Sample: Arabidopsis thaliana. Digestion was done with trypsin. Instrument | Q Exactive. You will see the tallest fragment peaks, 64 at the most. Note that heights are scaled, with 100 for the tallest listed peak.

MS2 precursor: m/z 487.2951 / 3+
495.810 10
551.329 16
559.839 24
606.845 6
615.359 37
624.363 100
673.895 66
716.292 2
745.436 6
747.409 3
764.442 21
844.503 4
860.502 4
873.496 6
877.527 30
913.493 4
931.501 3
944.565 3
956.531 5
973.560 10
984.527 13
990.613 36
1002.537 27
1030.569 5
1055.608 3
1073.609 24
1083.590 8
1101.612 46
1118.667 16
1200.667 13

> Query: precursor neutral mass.
The m/z less the proton mass (1.00728), all multiplied by 3, is 1458.863 Da.

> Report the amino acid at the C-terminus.
Lysine (K).

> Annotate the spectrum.
y7: 764.442
y8: 877.527
y9: 990.613
y9 2+: 495.810
y10: 1118.667
y10 2+: 559.839
y11 2+: 624.363
y12 2+: 673.895
y8-NH3: 860.502
y10-NH3 2+: 551.329
y11-H2O 2+: 615.359

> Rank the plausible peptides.
IVEQLLSRGFAVK
Confidence in the match: 0.99

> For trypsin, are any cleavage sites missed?
1, after R8.

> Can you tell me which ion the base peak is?
The ion observed at m/z 624.363 is y11 2+. It represents the last 11 residues (EQLLSRGFAVK), charge 2+.

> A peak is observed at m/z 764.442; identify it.
For m/z 764.442, the assignment is y7: the last 7 residues (SRGFAVK), charge 1+.

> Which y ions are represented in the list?
y7, y8, y9, y10, y11 and y12.